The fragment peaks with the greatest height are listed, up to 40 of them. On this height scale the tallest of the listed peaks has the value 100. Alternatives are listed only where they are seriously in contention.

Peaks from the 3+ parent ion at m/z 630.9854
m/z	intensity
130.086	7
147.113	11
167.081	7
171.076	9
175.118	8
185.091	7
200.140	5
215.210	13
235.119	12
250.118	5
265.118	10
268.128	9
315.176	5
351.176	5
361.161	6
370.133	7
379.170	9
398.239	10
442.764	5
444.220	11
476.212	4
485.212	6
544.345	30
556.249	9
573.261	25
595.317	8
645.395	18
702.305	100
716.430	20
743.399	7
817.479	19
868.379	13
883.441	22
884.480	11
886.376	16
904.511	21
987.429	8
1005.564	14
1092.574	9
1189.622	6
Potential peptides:
#1 RSAEEEPSTSTATPTAKK | 0.99
Modifications: none; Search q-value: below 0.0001; From protein: RING-type E3 ubiquitin-protein ligase PPIL2 (Ppil2, Q9D787); Position in protein: 492-509; Stretches of unproven order: R1-A3, P14-K17
Identified fragments: 147.113 -> y1; 544.345 -> y5; 645.395 -> y6; 716.430 -> y7; 817.479 -> y8; 904.511 -> y9; 1005.564 -> y10; 1092.574 -> y11; 1189.622 -> y12; 595.317 -> y12²⁺; 315.176 -> b3; 444.220 -> b4; 573.261 -> b5; 702.305 -> b6; 886.376 -> b8; 987.429 -> b9; 130.086 -> y1-NH3; 868.379 -> b8-H2O; 485.212 -> b9-H2O²⁺; 167.081 -> int. PS-H2O; 185.091 -> int. PS; 200.140 -> int. AK; 398.239 -> int. PTAK

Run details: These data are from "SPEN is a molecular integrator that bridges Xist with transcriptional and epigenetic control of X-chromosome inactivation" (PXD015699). The biological source of the sample is Mus musculus. Sample conditions: material: nuclear extract; extract: GFP-trap immunoprecipitate. Proteins were subjected to digestion with trypsin. Setup: Q Exactive HF-X, HCD.